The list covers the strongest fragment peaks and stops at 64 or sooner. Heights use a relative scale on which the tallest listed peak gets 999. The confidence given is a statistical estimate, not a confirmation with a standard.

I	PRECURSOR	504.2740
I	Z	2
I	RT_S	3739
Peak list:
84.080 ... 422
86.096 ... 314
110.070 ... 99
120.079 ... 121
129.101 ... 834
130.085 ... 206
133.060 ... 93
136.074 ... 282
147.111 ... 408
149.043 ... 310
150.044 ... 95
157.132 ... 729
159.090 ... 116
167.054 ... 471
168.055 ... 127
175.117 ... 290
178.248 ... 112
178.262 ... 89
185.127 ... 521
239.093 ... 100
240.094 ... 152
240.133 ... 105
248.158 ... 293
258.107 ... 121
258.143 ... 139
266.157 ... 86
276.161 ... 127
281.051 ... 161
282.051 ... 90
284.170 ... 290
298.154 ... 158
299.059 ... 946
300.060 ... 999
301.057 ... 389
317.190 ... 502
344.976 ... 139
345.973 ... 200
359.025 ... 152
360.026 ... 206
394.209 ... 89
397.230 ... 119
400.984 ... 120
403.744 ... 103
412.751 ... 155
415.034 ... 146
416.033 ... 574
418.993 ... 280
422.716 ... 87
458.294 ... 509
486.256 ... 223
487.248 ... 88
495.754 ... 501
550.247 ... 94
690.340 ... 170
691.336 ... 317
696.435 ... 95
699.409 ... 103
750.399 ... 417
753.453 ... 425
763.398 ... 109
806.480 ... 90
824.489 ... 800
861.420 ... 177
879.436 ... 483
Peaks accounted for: 147.111 y_1 +K, 248.158 y_2 +T, 458.294 y_4 +PL, 750.399 y_6 +YE, 879.436 y_7 +E, 258.143 b_2 +KE, 550.247 b_4 +YE, 861.420 b_7 +PLT, 129.101 y_1-H2O, 130.085 y_1-NH3, 240.133 b_2-H2O, 495.754 precursor-NH3++, 84.080 immonium K-NH3, 86.096 immonium L/I, 136.074 immonium Y
First choice: KEYEPLTK
Chance of being right: 0.95
PTMs: none | Molecular formula: C46H74N10O15 | Intensity explained: 30% | Bonds covered: 5 of 7 | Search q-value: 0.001 | Observed mass: 1006.533 Da | Specificity: one end was not made by the enzyme | Residues whose order the peaks leave open: Y3-E4, P5-L6

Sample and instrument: Recorded for this sample: organism: Saccharomyces cerevisiae. Peptides were produced with trypsin as the protease. Precursors were fragmented using HCD.